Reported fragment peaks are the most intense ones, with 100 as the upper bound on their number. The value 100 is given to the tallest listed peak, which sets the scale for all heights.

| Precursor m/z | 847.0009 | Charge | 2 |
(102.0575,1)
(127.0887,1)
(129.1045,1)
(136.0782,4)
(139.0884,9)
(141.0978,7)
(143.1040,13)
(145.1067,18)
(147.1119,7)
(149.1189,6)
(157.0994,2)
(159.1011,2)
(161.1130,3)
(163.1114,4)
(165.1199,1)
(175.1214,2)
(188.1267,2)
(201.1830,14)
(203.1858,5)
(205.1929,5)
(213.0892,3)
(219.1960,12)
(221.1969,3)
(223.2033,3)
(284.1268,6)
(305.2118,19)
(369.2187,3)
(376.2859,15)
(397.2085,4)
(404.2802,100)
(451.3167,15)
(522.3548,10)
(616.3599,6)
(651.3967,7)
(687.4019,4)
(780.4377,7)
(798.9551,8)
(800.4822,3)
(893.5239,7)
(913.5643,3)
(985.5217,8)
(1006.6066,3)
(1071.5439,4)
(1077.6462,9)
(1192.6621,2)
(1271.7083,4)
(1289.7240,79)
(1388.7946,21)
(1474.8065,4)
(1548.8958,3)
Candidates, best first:
1. (+304.21)-VPDALLEEAK(+304.21) (secure)
Chemical formula: C62[13C]14H129N17[15N]2O23 | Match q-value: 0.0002 | Order taken from the database: none
Matched peaks: 305.2118 is tag ion; 376.2859 is a1; 397.2085 is int PDAL; 404.2802 is b1; 451.3167 is y1; 522.3548 is y2; 616.3599 is b3; 651.3967 is y3; 687.4019 is b4; 780.4377 is y4; 800.4822 is b5; 893.5239 is y5; 913.5643 is b6; 1006.6066 is y6; 1077.6462 is y7; 1192.6621 is y8; 1271.7083 is y9-H2O; 1289.7240 is y9

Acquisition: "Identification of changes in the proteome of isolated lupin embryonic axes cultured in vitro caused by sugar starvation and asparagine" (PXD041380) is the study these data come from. Organisms in this study: Lupinus albus and Lupinus mutabilis. Experimental condition: material: embryonic axes; time: 96 h in vitro culture; medium: Heller medium. Protease for the digest: trypsin. The peptides were measured on Q Exactive.